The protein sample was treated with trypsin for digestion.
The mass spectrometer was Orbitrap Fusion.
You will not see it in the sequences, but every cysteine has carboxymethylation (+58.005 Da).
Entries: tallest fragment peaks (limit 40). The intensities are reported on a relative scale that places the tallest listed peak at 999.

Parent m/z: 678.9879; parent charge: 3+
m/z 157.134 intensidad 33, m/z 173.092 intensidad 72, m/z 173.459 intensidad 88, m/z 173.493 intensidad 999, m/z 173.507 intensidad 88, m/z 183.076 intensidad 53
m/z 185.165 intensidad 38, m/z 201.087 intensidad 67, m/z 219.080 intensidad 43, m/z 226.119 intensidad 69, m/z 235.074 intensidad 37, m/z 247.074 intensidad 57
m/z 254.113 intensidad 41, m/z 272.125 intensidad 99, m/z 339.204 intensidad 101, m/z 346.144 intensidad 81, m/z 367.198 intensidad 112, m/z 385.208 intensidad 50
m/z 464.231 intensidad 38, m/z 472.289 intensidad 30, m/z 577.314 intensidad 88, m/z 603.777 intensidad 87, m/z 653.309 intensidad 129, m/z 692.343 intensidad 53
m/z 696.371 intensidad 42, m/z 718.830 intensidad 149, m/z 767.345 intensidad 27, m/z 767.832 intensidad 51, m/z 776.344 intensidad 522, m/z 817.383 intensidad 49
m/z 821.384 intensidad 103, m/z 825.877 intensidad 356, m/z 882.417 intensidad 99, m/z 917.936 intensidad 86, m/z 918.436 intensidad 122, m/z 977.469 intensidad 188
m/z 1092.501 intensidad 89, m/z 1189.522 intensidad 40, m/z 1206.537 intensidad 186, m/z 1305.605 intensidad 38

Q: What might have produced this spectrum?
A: EAALVDMVNDGVEDLRCK
Match confidence: firm

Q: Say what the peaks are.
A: 776.344 -> y13^2 | 825.877 -> y14^2 | 977.469 -> y8 | 1206.537 -> y10 | 718.830 -> y12^2 | 653.309 -> y11^2 | 918.436 -> y16^2 iso1 | 367.198 -> b4-H2O | 821.384 -> y6 | 272.125 -> b3 | 882.417 -> y15^2 | 1092.501 -> y9 | 577.314 -> y4 | 603.777 -> y10^2 | 917.936 -> y16^2 | 346.144 -> internal VDM | 173.092 -> a2 | 201.087 -> b2 | 247.074 -> internal DM | 183.076 -> b2-H2O | 692.343 -> y5 | 767.832 -> y13-NH3^2 | 385.208 -> b4 | 219.080 -> internal DM-CO | 254.113 -> b3-H2O | 1189.522 -> y10-NH3 | 1305.605 -> y11 | 464.231 -> y3 | 767.345 -> y13-H2O^2

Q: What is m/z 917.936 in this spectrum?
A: What appears at m/z 917.936 is y16^2, namely the last 16 residues (ALVDMVNDGVEDLRCK), charge 2+.

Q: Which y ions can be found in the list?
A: y3, y4, y5, y6, y8, y9, y10, y11, y12, y13, y14, y15 and y16.